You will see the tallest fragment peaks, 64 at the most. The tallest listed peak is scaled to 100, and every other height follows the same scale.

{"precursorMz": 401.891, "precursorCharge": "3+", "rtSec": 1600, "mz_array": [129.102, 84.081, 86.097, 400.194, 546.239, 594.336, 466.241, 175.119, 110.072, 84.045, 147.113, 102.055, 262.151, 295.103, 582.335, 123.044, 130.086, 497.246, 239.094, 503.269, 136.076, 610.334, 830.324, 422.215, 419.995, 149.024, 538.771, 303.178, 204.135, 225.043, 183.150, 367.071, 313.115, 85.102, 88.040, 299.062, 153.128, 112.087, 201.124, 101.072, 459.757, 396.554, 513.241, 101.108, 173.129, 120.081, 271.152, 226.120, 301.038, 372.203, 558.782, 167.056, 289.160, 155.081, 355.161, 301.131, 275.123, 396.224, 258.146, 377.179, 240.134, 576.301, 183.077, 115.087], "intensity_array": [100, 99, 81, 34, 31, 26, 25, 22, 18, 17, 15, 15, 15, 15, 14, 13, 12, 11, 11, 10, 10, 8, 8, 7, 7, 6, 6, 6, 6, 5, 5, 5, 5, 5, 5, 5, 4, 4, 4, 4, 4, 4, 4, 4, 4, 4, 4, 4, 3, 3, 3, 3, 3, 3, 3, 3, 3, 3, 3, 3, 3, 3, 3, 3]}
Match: RNEPIKYQR [high]
Formula: C52H86N18O15 | Calculated monoisotopic mass: 1202.6520 Da | Cleavages seen: 7 of 8 | Protein match: Probable ribosome biogenesis protein RLP24 (RSL24D1, Q9UHA3) | Protein positions: 75-83 | Taxon: Homo sapiens | Neutral mass: 1202.651 Da
Peak identities: 84.045 is imm(E-H2O), 84.081 is imm(K-NH3), 86.097 is imm(L/I), 101.072 is imm(Q), 101.108 is imm(K), 102.055 is imm(E), 112.087 is imm(R-NH3), 136.076 is imm(Y), 175.119 is y1, 271.152 is b2, 289.160 is y4-NH3++, 303.178 is y2, 372.203 is a3, 400.194 is b3, 466.241 is y3, 497.246 is b4, 582.335 is a5, 594.336 is y4, 610.334 is b5

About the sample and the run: Species listed for the study: Homo sapiens and Mus musculus. Cleaved with trypsin. The mass spectrometer was Q Exactive.